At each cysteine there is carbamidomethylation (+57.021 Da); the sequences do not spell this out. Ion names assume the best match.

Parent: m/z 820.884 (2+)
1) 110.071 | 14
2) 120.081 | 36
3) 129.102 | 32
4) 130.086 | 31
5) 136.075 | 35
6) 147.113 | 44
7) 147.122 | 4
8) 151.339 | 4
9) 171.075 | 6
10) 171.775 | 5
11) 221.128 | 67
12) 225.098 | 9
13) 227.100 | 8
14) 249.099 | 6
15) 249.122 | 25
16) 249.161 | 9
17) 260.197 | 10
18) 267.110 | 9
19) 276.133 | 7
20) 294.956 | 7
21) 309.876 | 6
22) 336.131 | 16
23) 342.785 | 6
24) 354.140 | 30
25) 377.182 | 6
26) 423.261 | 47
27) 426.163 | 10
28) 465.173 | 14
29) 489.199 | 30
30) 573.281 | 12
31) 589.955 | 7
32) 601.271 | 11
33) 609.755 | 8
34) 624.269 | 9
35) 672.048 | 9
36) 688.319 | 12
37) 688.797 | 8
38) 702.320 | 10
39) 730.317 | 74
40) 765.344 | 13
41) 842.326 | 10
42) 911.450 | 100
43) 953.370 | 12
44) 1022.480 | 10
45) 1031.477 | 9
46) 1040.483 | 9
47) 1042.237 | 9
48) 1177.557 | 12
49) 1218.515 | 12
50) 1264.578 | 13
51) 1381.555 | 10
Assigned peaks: 147.11 -> y1, 260.20 -> y2, 423.26 -> y3, 911.45 -> y7, 1040.48 -> y8, 1177.56 -> y9, 1264.58 -> y10, 249.12 -> b2, 377.18 -> b3, 601.27 -> b5, 730.32 -> b6, 1218.52 -> b10, 609.76 -> b10++, 1381.56 -> b11, 129.10 -> y1-H2O, 130.09 -> y1-NH3, 1022.48 -> y8-H2O, 688.32 -> y11-NH3++, 221.13 -> a2, 573.28 -> a5, 702.32 -> a6, 225.10 -> internal SH, 227.10 -> internal EP, 249.10 -> internal HE-H2O, 267.11 -> internal HE, 276.13 -> internal FQ, 336.13 -> internal SHE-H2O, 354.14 -> internal SHE, 426.16 -> internal FDY, 489.20 -> internal PEFD, 765.34 -> internal PEFDYL, 110.07 -> H immonium, 120.08 -> F immonium, 136.08 -> Y immonium
Potential peptides:
* TFQSHEPEFDYLK [99%]
Modified residues: none | Elemental formula: C76H105N17O24 | Matched intensity: 85% | Order not fixed by the main ion series: T1-F2, P7-D10

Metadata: The sample material stems from Homo sapiens. The peptide ions were fragmented by HCD.